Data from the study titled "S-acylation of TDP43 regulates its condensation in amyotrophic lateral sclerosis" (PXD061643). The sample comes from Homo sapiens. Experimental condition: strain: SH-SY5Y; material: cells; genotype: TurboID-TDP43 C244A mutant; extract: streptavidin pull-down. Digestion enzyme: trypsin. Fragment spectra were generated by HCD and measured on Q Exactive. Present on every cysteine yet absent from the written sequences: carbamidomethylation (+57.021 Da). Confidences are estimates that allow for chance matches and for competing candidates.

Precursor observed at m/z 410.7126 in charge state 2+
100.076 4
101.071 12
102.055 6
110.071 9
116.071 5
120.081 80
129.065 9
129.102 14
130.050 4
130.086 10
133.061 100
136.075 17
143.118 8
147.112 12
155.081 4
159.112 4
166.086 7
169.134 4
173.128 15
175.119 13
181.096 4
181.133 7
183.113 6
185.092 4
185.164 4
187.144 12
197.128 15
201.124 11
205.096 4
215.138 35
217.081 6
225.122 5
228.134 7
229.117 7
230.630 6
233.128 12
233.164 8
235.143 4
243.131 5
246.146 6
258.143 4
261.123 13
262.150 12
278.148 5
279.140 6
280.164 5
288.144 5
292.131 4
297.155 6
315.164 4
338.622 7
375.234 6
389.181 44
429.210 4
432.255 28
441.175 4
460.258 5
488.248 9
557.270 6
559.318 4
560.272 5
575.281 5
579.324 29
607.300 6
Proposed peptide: VTNGTSNK (probable)
Error: +2.4 ppm; Explained intensity: 13%; Cleavages seen: 5 of 7; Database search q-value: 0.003; Source protein: BTB/POZ domain-containing protein 8 (BTBD8, Q5XKL5); Location: 794-801; Organism: Homo sapiens; Order not shown by the fragments: V1-T2, T5-S6
Annotation: 129.10 y1-H2O | 130.09 y1-NH3 | 147.11 y1 | 173.13 a2 | 183.11 b2-H2O | 201.12 b2 | 225.12 y4^2 | 297.16 b3-H2O | 315.16 b3 | 488.25 y5-H2O | 560.27 b6